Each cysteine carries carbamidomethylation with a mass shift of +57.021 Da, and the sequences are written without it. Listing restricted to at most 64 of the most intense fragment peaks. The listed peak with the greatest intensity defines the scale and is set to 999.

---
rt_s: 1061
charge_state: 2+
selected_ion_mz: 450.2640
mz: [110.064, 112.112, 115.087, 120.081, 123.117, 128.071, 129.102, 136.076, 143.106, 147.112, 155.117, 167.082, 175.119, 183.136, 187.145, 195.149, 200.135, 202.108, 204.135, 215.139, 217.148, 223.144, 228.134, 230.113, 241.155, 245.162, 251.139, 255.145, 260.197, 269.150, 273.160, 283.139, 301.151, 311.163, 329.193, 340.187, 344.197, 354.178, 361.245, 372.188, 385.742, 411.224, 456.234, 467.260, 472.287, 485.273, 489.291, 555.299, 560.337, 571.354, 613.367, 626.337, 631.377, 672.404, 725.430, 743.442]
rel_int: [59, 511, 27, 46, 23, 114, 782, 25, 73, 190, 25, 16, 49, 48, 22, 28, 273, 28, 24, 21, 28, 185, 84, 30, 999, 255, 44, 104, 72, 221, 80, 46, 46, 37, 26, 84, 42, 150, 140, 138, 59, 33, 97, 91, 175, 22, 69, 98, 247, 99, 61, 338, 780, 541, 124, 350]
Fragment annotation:
- 147.112: y1
- 260.197: y2
- 361.245: y3
- 560.337: y5
- 631.377: y6
- 269.150: b2
- 340.187: b3
- 411.224: b4
- 129.102: y1-H2O
- 613.367: y6-H2O
- 251.139: b2-H2O
- 128.071: a1
- 241.155: a2
- 283.139: int(AQT-H2O)
- 301.151: int(AQT)
- 372.188: int(AAQT)
Leading candidate: [+26.0157]-ELAAQTIK
Estimated confidence: 80%
Neutral mass: 898.513 Da

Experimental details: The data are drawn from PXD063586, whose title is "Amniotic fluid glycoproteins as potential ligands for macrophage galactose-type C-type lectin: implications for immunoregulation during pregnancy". Sample from Homo sapiens. Proteins were subjected to digestion with trypsin. Data acquired on Orbitrap Exploris 480.